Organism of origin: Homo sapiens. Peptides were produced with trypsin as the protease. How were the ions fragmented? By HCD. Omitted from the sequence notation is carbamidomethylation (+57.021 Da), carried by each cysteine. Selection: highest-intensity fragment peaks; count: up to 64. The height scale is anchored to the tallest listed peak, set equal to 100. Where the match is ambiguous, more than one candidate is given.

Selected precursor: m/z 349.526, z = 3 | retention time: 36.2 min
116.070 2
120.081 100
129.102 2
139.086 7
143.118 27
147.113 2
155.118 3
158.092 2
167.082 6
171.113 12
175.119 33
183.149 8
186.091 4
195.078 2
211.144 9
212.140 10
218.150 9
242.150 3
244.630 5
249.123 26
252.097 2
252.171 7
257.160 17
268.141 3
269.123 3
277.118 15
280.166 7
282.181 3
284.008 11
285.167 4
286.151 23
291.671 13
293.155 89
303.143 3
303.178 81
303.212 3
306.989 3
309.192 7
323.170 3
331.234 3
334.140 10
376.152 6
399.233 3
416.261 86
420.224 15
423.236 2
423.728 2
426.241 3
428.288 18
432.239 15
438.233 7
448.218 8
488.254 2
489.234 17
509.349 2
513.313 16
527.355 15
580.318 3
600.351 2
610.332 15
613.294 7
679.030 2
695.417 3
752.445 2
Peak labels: 175.12 [y1 +R], 303.18 [y2 +Q], 416.26 [y3 +L], 513.31 [y4 +P], 257.16 [y4^2], 600.35 [y5 +S], 277.12 [b2 +FE], 334.14 [b3 +G], 158.09 [y1-NH3], 285.17 [y2-H2O], 286.15 [y2-NH3], 399.23 [y3-NH3], 291.67 [y5-H2O^2], 695.42 [y6-H2O], 752.45 [y7-H2O], 613.29 [b6-H2O], 249.12 [a2], 143.12 [int. GL-CO], 171.11 [int. GL], 183.15 [int. PL-CO], 211.14 [int. PL], 242.15 [int. LQ], 120.08 [immonium F]
Match: FEGLSPLQR
Est. probability: 99%
Modifications: none
Protein match: BolA-like protein 1 (BOLA1, Q9Y3E2)
Residues whose order the peaks leave open: F1-E2